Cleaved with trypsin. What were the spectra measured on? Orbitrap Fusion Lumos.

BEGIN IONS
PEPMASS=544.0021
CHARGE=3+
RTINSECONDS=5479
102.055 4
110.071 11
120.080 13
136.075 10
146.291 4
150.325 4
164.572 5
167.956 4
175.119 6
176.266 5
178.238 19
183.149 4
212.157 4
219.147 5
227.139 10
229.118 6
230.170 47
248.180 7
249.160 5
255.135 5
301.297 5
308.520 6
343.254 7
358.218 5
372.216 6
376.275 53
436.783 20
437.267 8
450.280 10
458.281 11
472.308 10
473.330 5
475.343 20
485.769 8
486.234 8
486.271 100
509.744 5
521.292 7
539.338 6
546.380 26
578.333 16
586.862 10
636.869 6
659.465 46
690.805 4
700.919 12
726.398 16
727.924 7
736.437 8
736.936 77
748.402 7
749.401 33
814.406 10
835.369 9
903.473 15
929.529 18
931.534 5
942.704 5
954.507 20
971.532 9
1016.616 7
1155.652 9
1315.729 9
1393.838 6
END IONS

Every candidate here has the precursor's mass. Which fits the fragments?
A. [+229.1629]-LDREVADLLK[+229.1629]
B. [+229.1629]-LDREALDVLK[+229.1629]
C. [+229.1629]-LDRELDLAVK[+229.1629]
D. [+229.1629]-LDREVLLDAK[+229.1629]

Which one? C, [+229.1629]-LDRELDLAVK[+229.1629]. Matched fragment ions of the b and y series: 6 for A, 6 for B, 13 for C and 6 for D.

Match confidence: firm
Assigned peaks:
y1 376.275
y2 475.343
y3 546.380
y4 659.465
y7 1016.616
y8++ 586.862
b1 343.254
b2 458.281
b4++ 372.216
b6 971.532
b6++ 486.271
b8 1155.652
b8++ 578.333
b4-NH3 726.398
b6-NH3 954.507
int LD 229.118
immonium E 102.055
whole tag 230.170